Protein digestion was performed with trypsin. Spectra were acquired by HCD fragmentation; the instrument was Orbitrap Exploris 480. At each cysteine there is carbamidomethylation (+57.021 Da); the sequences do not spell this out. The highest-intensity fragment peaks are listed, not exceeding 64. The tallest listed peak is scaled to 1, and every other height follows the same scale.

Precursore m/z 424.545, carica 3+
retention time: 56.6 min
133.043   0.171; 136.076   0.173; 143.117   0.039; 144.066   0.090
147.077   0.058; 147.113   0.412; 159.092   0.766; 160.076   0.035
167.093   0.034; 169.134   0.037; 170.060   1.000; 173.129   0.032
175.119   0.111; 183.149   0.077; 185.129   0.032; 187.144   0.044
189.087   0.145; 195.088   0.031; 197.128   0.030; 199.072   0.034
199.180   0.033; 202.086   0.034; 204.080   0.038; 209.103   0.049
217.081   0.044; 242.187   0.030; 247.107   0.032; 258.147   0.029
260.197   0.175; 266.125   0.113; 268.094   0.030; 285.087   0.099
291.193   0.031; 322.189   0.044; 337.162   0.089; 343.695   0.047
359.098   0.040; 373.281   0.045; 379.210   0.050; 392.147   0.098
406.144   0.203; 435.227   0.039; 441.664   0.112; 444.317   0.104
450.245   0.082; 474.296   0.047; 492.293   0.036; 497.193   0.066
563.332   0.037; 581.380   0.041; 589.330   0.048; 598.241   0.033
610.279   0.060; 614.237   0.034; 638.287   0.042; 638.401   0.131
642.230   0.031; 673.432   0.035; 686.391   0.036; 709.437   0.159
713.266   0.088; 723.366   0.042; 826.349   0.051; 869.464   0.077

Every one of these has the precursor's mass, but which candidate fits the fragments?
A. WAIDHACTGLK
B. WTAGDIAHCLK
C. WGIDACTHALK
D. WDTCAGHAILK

D.

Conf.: firm
What each peak is:
  133.043 imm(C(cam))
  147.113 y1
  159.092 imm(W)
  187.144 y3++
  242.187 y2-H2O
  260.197 y2
  266.125 AGH internal
  291.193 y5++
  322.189 HAI internal
  337.162 AGHA internal
  373.281 y3
  379.210 GHAI internal
  444.317 y4
  581.380 y5
  638.401 y6
  709.437 y7
  869.464 y8